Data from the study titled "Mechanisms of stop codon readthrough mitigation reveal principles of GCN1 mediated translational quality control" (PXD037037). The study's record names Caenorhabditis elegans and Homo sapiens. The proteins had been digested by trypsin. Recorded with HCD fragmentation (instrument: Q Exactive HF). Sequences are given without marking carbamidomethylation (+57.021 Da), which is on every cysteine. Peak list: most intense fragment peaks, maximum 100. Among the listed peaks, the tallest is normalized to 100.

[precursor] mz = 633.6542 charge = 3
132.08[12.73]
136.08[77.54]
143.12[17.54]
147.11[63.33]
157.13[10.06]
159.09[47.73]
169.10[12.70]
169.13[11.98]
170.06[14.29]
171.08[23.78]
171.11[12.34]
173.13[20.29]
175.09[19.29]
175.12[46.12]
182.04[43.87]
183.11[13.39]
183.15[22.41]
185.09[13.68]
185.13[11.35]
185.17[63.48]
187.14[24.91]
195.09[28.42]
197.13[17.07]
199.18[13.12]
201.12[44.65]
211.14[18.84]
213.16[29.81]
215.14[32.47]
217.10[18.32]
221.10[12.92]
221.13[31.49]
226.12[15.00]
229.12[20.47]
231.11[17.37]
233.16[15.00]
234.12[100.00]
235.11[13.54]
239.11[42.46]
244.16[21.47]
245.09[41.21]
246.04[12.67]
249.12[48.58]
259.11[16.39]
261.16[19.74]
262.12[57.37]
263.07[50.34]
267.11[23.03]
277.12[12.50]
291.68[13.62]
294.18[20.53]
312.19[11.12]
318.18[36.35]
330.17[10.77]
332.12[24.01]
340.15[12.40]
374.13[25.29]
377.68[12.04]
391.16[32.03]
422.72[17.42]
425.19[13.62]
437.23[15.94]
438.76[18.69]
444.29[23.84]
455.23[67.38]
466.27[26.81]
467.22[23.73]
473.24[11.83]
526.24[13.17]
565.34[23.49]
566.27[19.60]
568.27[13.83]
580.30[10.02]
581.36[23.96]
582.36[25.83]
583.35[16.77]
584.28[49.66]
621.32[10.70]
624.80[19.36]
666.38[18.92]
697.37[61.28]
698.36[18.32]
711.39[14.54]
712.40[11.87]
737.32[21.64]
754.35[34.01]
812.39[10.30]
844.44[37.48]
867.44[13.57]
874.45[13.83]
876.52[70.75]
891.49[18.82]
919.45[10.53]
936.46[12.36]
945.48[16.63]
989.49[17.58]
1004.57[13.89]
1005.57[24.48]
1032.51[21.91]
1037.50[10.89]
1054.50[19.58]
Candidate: WTHTIDLSTFLEHGNK
Assignment confidence: very high
Alternatives: nothing close
Molecular formula: C86H127N23O26
Theoretical neutral mass: 1897.9323 Da
Mass error: +4.5 ppm
Backbone bonds with an ion: 12 of 15
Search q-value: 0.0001
Species: Caenorhabditis elegans
Measured neutral mass: 1897.941 Da
Marked peaks: {"147.11": "y1", "159.09": "W immonium", "261.16": "y2", "318.18": "y3", "330.17": "int TID", "377.68": "b6²⁺", "422.72": "y7²⁺", "425.19": "b3", "437.23": "y4-H2O", "455.23": "y4", "467.22": "int HTID", "473.24": "y8²⁺", "526.24": "b4", "566.27": "y5-H2O", "584.28": "y5", "697.37": "y6", "754.35": "b6", "844.44": "y7", "867.44": "b7", "936.46": "b8-H2O", "945.48": "y8", "1032.51": "y9", "1037.50": "b9-H2O"}
Apparently also in the isolation window: NFEPLTVTAFK/2 at m/z 633.84, with b2 262.12, y2 294.18, b3 391.16, y4 466.27, y5 565.34, y8 876.52